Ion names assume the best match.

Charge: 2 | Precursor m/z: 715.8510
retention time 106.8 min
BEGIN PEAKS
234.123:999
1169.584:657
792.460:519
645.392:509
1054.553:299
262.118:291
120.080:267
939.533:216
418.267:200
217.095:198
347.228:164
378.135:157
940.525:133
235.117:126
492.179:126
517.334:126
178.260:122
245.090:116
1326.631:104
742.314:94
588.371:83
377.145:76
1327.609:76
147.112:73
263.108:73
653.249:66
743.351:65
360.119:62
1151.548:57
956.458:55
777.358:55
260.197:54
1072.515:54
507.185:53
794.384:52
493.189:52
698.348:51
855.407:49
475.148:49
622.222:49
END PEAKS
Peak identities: a_2 at 234.123, y_11 at 1169.584, y_8 at 792.460, y_7 at 645.392, y_10 at 1054.553, b_2 at 262.118, F immonium at 120.080, y_9 at 939.533, y_4 at 418.267, y_3 at 347.228, y_5 at 517.334, b_2-NH3 at 245.090, y_6 at 588.371, b_3 at 377.145, y_1 at 147.112, b_3-NH3 at 360.119, y_2 at 260.197, b_4-NH3 at 475.148, b_5-NH3 at 622.222
Possible identities:
  NFDDFFGAVASIK	almost certain, 99%
Chemical formula: C67H95N15O20
Monoisotopic mass: 1429.6878 Da
Error: -0.2 ppm
Explained intensity: 73%
Precursor neutral mass: 1429.687 Da
Residues the ladder does not order: N1-F2

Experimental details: Sample details: organism: Saccharomyces cerevisiae. The peptides result from digestion with trypsin. The spectra were recorded with HCD fragmentation.